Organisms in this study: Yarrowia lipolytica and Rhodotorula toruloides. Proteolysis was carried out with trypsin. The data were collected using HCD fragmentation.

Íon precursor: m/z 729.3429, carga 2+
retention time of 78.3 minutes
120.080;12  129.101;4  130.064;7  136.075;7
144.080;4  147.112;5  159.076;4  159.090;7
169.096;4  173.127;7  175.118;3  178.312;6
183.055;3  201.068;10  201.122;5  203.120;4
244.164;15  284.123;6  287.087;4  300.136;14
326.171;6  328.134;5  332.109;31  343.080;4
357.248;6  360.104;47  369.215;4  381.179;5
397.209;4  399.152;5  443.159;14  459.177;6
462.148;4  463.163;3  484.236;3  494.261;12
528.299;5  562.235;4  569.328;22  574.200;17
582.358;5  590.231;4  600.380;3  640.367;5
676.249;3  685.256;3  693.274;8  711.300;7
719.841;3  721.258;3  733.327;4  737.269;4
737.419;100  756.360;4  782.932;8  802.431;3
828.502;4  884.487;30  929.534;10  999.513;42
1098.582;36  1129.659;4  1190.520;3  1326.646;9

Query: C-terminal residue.
Lysine [K].

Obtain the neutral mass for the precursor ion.
1456.671 Da; that is (m/z − 1.00728) times 2.

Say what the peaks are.
y1 +K at 147.112, y2 +P at 244.164, y3 +L at 357.248, y5 +PD at 569.328, y6 +A at 640.367, y7 +P at 737.419, y7 2+ at 369.215, y8 +F at 884.487, y9 +D at 999.513, y10 +V at 1098.582, y11 +C(nem) at 1326.646, b2 +MC(nem) at 360.104, b3 +V at 459.177, b4 +D at 574.200, b5 +F at 721.258, y1-H2O at 129.101, a2 at 332.109, a5 at 693.274, int(PA) at 169.096, int(APD) at 284.123, int(C(nem)V-CO) at 300.136, int(PDL) at 326.171, int(C(nem)V) at 328.134, int(PAPD) at 381.179, int(APDL) at 397.209, int(C(nem)VD) at 443.159, int(PAPDL) at 494.261, int(C(nem)VDF) at 590.231, immonium F at 120.080

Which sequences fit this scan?
MC(nem)VDFPAPDLPK
ID confidence: near certain

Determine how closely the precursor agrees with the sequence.
Computed m/z 729.3438, giving -1.2 ppm error.

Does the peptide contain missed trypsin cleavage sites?
No missed sites.

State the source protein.
RHTO0S06e04368g1_1 (RHTO0S_06e04368g, A0A061B210, Rhodotorula toruloides), residues 299 to 310 (shared; other genes: 2).